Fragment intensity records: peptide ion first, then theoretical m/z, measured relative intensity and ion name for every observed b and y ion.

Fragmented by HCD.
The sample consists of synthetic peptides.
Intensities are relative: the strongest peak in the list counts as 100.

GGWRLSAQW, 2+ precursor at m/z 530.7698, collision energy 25
205.097 Th / 70.0 (y1)
329.177 Th / 1.0 (b6^2)
333.156 Th / 10.0 (y2)
364.696 Th / 4.0 (b7^2)
404.193 Th / 2.0 (y3)
428.725 Th / 11.0 (b8^2)
457.231 Th / 5.0 (b4)
570.315 Th / 7.0 (b5)
604.309 Th / 1.0 (y5)
657.347 Th / 20.0 (b6)
728.384 Th / 46.0 (b7)
760.410 Th / 2.0 (y6)
856.442 Th / 100.0 (b8)

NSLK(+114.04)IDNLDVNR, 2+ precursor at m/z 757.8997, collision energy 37
175.119 Th / 28.0 (y1)
202.082 Th / 22.0 (b2)
289.162 Th / 8.0 (y2)
315.166 Th / 17.0 (b3)
388.230 Th / 44.0 (y3)
503.257 Th / 18.0 (y4)
600.820 Th / 4.0 (y9^2)
616.341 Th / 14.0 (y5)
730.384 Th / 52.0 (y6)
845.411 Th / 79.0 (y7)
958.495 Th / 100.0 (y8)
1200.633 Th / 39.0 (y9)
1313.717 Th / 5.0 (y10)

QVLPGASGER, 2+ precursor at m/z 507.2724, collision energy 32
175.119 Th / 5.0 (y1)
228.134 Th / 27.0 (b2)
337.167 Th / 48.0 (y7^2)
341.218 Th / 11.0 (b3)
361.183 Th / 1.0 (y3)
393.709 Th / 5.0 (y8^2)
448.215 Th / 4.0 (y4)
519.252 Th / 4.0 (y5)
576.274 Th / 14.0 (y6)
673.326 Th / 100.0 (y7)
786.410 Th / 28.0 (y8)
885.479 Th / 2.0 (y9)

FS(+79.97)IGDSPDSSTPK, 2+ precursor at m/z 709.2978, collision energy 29
147.113 Th / 8.0 (y1)
244.166 Th / 29.0 (y2)
315.074 Th / 12.0 (b2)
345.213 Th / 8.0 (y3)
366.182 Th / 5.0 (y7^2)
519.277 Th / 11.0 (y5)
552.264 Th / 6.0 (y11^2)
634.304 Th / 4.0 (y6)
731.357 Th / 50.0 (y7)
818.389 Th / 44.0 (y8)
933.416 Th / 21.0 (y9)
990.437 Th / 100.0 (y10)
1103.521 Th / 15.0 (y11)

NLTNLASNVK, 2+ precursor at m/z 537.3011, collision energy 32
147.113 Th / 10.0 (y1)
228.134 Th / 38.0 (b2)
246.181 Th / 4.0 (y2)
329.182 Th / 13.0 (b3)
360.224 Th / 8.0 (y3)
423.738 Th / 1.0 (y8^2)
443.225 Th / 2.0 (b4)
447.256 Th / 25.0 (y4)
518.293 Th / 39.0 (y5)
556.309 Th / 3.0 (b5)
631.377 Th / 23.0 (y6)
745.420 Th / 42.0 (y7)
846.468 Th / 100.0 (y8)
959.552 Th / 2.0 (y9)

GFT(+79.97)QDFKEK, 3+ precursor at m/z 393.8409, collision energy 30
147.113 Th / 31.0 (y1)
205.097 Th / 12.0 (b2)
276.163 Th / 100.0 (y4^2)
333.676 Th / 3.0 (y5^2)
397.706 Th / 3.0 (y6^2)
404.250 Th / 30.0 (y3)
551.319 Th / 24.0 (y4)
666.346 Th / 40.0 (y5)
794.404 Th / 12.0 (y6)

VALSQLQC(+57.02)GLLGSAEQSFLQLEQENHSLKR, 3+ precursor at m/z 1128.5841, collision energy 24
171.113 Th / 8.0 (b2)
175.119 Th / 6.9 (y1)
284.197 Th / 8.0 (b3)
371.229 Th / 3.4 (b4)
499.287 Th / 16.1 (b5)
570.791 Th / 2.3 (y9^2)
612.372 Th / 19.5 (b6)
627.333 Th / 6.9 (y10^2)
691.363 Th / 10.3 (y11^2)
740.430 Th / 14.9 (b7)
747.905 Th / 3.4 (y12^2)
900.461 Th / 10.3 (b8)
928.984 Th / 3.4 (y15^2)
993.506 Th / 11.5 (y16^2)
1011.533 Th / 3.4 (y8)
1029.024 Th / 10.3 (y17^2)
1070.566 Th / 13.8 (b10)
1072.540 Th / 37.9 (y18^2)
1101.051 Th / 100.0 (y19^2)
1140.576 Th / 3.4 (y9)
1157.593 Th / 51.7 (y20^2)
1183.650 Th / 13.8 (b11)
1214.135 Th / 16.1 (y21^2)
1240.672 Th / 3.4 (b12)
1242.646 Th / 58.6 (y22^2)
1322.661 Th / 73.6 (y23^2)
1386.690 Th / 65.5 (y24^2)
1441.211 Th / 13.8 (b26^2)
1443.232 Th / 44.8 (y25^2)
1507.262 Th / 9.2 (y26^2)
1550.778 Th / 12.6 (y27^2)

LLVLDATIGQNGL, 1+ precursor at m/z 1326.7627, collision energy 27
227.175 Th / 10.5 (b2)
303.166 Th / 8.8 (y3)
326.244 Th / 19.3 (b3)
431.225 Th / 10.5 (y4)
439.328 Th / 21.1 (b4)
488.246 Th / 31.6 (y5)
554.355 Th / 26.3 (b5)
601.330 Th / 61.4 (y6)
625.392 Th / 31.6 (b6)
702.378 Th / 43.8 (y7)
726.440 Th / 100.0 (b7)
773.415 Th / 17.5 (y8)
839.524 Th / 40.4 (b8)
888.442 Th / 10.5 (y9)
896.545 Th / 21.1 (b9)
1001.526 Th / 14.0 (y10)
1024.604 Th / 21.1 (b10)
1100.595 Th / 5.3 (y11)
1138.647 Th / 21.1 (b11)
1195.668 Th / 14.0 (b12)